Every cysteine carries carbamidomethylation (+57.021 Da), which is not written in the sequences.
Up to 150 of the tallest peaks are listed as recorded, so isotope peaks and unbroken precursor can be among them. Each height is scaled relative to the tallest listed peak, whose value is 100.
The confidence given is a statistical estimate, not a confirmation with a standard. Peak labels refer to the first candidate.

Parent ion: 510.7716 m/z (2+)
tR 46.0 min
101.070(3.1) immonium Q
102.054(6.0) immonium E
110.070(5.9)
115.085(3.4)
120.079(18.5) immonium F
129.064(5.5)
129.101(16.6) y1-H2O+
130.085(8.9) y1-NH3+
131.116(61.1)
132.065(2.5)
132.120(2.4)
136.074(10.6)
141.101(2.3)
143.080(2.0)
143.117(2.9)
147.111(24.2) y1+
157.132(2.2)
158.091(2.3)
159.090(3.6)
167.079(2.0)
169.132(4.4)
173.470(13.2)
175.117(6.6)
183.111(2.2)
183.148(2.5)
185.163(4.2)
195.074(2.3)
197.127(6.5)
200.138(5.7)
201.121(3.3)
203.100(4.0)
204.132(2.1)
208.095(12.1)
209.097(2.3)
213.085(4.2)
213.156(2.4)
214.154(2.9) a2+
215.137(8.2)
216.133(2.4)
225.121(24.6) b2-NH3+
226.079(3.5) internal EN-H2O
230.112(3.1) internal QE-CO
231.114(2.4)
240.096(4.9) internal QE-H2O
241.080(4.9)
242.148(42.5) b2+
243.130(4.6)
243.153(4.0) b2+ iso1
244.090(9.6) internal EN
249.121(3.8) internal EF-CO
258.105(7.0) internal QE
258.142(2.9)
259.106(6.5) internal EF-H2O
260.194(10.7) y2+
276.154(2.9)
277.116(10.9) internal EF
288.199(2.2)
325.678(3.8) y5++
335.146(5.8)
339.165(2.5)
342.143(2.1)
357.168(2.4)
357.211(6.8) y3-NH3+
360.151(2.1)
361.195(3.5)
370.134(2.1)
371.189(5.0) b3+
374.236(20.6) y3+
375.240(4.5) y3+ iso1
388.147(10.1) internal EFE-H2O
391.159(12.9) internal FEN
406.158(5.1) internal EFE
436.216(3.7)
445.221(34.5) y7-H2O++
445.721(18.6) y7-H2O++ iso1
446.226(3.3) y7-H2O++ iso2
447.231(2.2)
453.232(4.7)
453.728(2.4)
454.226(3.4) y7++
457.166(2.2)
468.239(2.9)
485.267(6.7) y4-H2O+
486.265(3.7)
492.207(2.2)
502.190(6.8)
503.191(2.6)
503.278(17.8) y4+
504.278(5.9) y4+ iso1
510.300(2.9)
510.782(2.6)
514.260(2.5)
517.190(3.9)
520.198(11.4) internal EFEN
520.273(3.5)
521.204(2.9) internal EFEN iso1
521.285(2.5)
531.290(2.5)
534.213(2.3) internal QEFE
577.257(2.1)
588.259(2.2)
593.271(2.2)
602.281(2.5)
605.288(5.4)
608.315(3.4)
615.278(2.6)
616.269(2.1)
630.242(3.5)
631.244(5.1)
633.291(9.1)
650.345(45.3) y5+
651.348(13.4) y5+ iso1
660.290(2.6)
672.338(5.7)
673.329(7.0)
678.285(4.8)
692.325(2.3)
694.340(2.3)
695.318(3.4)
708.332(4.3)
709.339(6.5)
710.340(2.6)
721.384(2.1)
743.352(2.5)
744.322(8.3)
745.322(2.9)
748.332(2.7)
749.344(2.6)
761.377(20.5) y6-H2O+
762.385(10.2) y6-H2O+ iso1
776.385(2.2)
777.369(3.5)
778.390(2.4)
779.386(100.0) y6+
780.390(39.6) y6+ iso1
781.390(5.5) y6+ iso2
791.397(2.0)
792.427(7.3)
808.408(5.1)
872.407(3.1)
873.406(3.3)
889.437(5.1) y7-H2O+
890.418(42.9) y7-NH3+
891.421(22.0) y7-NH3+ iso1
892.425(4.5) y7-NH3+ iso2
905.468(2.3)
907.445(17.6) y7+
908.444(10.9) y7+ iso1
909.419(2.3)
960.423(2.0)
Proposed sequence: LQEFENIK
Match confidence: 0.99
Lower-ranked matches: none
PTMs: none; Theoretical neutral mass: 1019.5288 Da; Error: -0.1 ppm; Bond coverage: 7 of 7; Order not fixed by the main ion series: none

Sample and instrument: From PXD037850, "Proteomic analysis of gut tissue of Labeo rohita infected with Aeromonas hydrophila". Sample organism: Labeo rohita. Sample conditions: material: intestine tissue; treatment: vehicle (PBS injection); time: 48 hours post infection. The digest was prepared with trypsin. Mass spectrometer: Orbitrap Fusion. Fragmentation method: HCD.